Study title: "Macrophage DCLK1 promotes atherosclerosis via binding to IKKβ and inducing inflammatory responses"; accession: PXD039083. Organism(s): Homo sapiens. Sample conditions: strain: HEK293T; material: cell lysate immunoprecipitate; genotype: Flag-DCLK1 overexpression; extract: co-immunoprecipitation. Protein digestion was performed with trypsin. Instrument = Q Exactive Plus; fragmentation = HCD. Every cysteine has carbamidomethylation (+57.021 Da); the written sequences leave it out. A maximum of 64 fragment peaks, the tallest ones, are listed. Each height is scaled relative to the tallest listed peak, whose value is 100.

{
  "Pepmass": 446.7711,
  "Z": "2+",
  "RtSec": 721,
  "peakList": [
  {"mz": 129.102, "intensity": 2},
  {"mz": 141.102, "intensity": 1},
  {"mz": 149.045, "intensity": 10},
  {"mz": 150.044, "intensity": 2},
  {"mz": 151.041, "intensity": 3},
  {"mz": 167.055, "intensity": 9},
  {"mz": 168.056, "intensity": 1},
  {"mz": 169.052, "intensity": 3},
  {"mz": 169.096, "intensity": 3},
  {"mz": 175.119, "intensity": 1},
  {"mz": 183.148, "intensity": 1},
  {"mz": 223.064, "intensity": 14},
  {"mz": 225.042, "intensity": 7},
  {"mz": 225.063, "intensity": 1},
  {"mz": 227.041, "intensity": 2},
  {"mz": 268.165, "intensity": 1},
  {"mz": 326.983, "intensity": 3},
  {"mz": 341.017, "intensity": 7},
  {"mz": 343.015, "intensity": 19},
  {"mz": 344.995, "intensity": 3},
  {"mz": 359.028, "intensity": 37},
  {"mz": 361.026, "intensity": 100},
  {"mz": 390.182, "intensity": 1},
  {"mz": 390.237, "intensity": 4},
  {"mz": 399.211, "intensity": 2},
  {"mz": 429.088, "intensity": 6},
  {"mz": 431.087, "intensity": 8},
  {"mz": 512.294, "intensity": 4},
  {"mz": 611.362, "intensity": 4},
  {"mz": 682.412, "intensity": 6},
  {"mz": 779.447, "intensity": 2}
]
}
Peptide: IPAVISHR - 90%
Mods: none; Formula: C40H69N13O10; Mass error: -1.6 ppm; Bonds covered: 5 of 7; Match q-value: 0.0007; Source protein: Synaptosomal-associated protein 47 (SNAP47, Q5SQN1); Organism: Homo sapiens; Observed mass: 891.528 Da; Stretches of unproven order: P2-A3, S6-H7
Peak assignments:
y4: 512.294
y5: 611.362
y7: 779.447
y3: 399.211
y1: 175.119
a2: 183.148